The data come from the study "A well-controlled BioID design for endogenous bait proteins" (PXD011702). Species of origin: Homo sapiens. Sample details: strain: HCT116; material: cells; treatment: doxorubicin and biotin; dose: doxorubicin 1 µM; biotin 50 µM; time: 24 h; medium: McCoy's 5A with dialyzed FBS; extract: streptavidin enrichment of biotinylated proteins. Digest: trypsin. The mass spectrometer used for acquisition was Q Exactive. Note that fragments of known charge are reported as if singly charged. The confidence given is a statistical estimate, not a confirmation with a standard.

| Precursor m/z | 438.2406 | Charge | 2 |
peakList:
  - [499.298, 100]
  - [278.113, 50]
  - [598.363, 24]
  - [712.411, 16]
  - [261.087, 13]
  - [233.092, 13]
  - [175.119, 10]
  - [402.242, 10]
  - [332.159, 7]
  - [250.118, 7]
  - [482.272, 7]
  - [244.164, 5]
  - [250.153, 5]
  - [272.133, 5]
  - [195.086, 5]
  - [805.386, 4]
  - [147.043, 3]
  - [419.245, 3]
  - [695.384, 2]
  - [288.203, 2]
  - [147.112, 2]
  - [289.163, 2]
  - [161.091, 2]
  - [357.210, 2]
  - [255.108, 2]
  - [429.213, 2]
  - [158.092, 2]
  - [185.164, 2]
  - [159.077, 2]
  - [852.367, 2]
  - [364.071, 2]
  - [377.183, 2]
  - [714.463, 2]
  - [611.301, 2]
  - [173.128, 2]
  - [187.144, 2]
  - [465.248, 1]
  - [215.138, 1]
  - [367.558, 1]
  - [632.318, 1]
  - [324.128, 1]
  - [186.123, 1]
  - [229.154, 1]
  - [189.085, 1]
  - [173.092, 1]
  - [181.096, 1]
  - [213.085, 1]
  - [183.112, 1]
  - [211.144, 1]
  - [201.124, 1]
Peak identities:
175.119  y1
289.163  y2
402.242  y3
499.298  y4
250.153  y4^2+
598.363  y5
712.411  y6
278.113  b2
377.183  b3
158.092  y1-NH3
272.133  y2-NH3
482.272  y4-NH3
695.384  y6-NH3
261.087  b2-NH3
250.118  a2
211.144  PL internal
Call: YNVPLNR
Estimated confidence: very high
Modifications: none; Precursor error: +0.6 ppm; Matched intensity: 76%; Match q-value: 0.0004; Protein's organism: Homo sapiens; Measured neutral mass: 874.467 Da; Residues the ladder does not order: none